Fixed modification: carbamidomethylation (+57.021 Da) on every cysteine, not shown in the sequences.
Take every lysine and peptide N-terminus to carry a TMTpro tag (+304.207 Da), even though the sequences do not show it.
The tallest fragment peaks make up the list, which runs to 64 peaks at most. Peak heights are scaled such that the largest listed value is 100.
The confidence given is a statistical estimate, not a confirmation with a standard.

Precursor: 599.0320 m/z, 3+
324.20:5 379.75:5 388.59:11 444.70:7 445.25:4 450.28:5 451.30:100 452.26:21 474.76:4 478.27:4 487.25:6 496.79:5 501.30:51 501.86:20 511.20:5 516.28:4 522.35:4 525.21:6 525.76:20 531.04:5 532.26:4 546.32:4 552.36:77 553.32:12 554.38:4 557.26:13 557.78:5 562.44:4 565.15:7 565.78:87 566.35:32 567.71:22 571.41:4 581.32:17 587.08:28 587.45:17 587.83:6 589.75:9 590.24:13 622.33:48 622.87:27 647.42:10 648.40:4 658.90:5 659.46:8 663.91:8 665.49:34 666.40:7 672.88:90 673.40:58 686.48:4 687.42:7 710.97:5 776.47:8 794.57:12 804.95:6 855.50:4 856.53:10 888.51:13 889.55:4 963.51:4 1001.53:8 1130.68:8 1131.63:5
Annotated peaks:
- y1+, 451.30
- y1+ iso1, 452.26
- b7++, 501.30
- b3+, 546.32
- y2+, 552.36
- y2+ iso1, 553.32
- b8++, 565.78
- b9++, 622.33
- y3-H2O+, 647.42
- b4+, 659.46
- b10-H2O++, 663.91
- y3+, 665.49
- y3+ iso1, 666.40
- b10++, 672.88
- y4-H2O+, 776.47
- y4+, 794.57
- b6+, 888.51
- b7+, 1001.53
- b8+, 1130.68
- b8+ iso1, 1131.63
Interpretation: LAGLDNLELTK - 0.99
Mods: only the fixed ones
Formula: C68[13C]14H141N15[15N]4O24
Calculated mass: 1794.0748 Da
Bonds covered: 7 of 10
Neutral mass: 1794.074 Da
Cleavage: one end was not made by the enzyme
Stretches of unproven order: L1-G3, D5-N6

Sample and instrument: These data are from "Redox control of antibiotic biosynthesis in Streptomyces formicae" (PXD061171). Derived from Streptomyces formicae. The sample: material: whole-cell biomass; medium: SFM agar; time: 5 days growth. The peptides come from proteins digested with trypsin. Run on Orbitrap Eclipse, fragmented with CID. MS2 resolution: low (0.5 m/z tolerance).